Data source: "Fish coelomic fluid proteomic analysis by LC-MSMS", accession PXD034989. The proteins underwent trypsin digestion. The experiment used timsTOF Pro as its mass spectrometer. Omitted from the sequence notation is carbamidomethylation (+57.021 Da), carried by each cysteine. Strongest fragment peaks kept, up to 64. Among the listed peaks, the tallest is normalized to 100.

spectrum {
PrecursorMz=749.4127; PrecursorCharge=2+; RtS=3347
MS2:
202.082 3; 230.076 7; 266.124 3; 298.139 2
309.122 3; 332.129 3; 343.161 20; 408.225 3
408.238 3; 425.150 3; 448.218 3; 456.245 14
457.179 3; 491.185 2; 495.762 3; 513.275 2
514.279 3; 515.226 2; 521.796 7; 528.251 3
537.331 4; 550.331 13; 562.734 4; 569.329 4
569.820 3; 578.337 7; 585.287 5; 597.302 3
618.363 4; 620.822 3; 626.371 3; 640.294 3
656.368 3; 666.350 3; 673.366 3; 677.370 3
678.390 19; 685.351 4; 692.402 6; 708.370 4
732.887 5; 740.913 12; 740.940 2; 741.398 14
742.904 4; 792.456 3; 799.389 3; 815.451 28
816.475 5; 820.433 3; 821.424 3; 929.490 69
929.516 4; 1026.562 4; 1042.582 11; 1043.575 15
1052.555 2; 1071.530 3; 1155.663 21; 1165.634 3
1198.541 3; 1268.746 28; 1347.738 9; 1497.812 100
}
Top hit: DNLLLNHQYVIR
Assignment confidence: very high, 99%
Chemical formula: C67H108N20O19
Bond coverage: 7 of 11
Precursor neutral mass: 1496.811 Da
Stretches of unproven order: D1-N2, Y9-R12
Fragment matches: 202.082 (a2) | 230.076 (b2) | 266.124 (int(HQ)) | 343.161 (b3) | 408.225 (y6^2) | 456.245 (b4) | 513.275 (y8-NH3^2) | 521.796 (y8^2) | 550.331 (y4) | 569.329 (b5) | 569.820 (y9-NH3^2) | 578.337 (y9^2) | 597.302 (b10-NH3^2) | 626.371 (y10-NH3^2) | 666.350 (b6-NH3) | 678.390 (y5) | 740.913 (parent-NH3^2) | 815.451 (y6) | 820.433 (b7) | 929.490 (y7) | 1042.582 (y8) | 1155.663 (y9) | 1268.746 (y10) | 1497.812 (parent)